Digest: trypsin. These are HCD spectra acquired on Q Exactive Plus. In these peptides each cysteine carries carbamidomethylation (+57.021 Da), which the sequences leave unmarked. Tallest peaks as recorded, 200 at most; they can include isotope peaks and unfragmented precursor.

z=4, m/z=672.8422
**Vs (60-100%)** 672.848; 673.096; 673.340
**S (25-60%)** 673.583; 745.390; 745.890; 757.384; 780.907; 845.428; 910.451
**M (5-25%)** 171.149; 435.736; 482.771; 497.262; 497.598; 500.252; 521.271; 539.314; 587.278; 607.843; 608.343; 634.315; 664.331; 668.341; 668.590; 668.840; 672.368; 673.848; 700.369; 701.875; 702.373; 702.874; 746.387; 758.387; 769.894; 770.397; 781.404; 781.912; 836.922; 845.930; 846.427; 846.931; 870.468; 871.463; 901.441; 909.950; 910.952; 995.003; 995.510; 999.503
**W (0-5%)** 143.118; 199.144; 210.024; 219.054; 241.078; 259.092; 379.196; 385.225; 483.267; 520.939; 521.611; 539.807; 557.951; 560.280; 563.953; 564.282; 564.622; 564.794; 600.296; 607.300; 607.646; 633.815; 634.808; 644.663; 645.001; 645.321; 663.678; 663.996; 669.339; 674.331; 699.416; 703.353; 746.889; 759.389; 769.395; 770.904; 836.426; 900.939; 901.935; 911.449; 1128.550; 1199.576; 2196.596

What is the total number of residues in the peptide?
A total of 25 residues.

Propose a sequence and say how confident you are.
REVDSIGLEEASGMHLPERPAAAPR
ID confidence: confident, 99%

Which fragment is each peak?
| m/z | ion |
|---|---|
| 482.771 | y_9++ |
| 539.314 | y_10++ |
| 607.843 | y_11++ |
| 701.875 | y_13++ |
| 745.390 | y_14++ |
| 497.262 | y_14+++ |
| 780.907 | y_15++ |
| 520.939 | y_15+++ |
| 845.428 | y_16++ |
| 563.953 | y_16+++ |
| 909.950 | y_17++ |
| 644.663 | y_18+++ |
| 995.003 | y_19++ |
| 663.678 | y_19+++ |
| 633.815 | y_24++++ |
| 385.225 | b_3 |
| 500.252 | b_4 |
| 587.278 | b_5 |
| 700.369 | b_6 |
| 757.384 | b_7 |
| 379.196 | b_7++ |
| 870.468 | b_8 |
| 435.736 | b_8++ |
| 999.503 | b_9 |
| 1128.550 | b_10 |
| 1199.576 | b_11 |
| 600.296 | b_11++ |
| 836.426 | y_16-H2O++ |
| 836.922 | y_16-NH3++ |
| 900.939 | y_17-H2O++ |
| 901.441 | y_17-NH3++ |
| 634.808 | b_12-H2O++ |
| 672.368 | a_6 |
| 668.341 | prec-H2O++++ |
| 668.590 | prec-NH3++++ |
| 672.848 | prec++++ |
| 259.092 | int(EE) |
| 497.598 | y_14+++ isotope |
| 521.271 | y_15+++ isotope |
| 564.282 | y_16+++ isotope |
| 608.343 | y_11++ isotope |
| 645.001 | y_18+++ isotope |
| 668.840 | prec-NH3++++ isotope |
| 673.096 | prec++++ isotope |
| 702.373 | y_13++ isotope |
| 702.874 | y_13++ 2nd isotope |
| 745.890 | y_14++ isotope |
| 746.387 | y_14++ 2nd isotope |
| 746.889 | y_14++ 3rd isotope |
| 758.387 | b_7 isotope |
| 759.389 | b_7 2nd isotope |
| 781.404 | y_15++ isotope |
| 781.912 | y_15++ 2nd isotope |
| 845.930 | y_16++ isotope |
| 846.427 | y_16++ 2nd isotope |
| 846.931 | y_16++ 3rd isotope |
| 910.451 | y_17++ isotope |
| 910.952 | y_17++ 2nd isotope |
| 911.449 | y_17++ 3rd isotope |
| 995.510 | y_19++ isotope |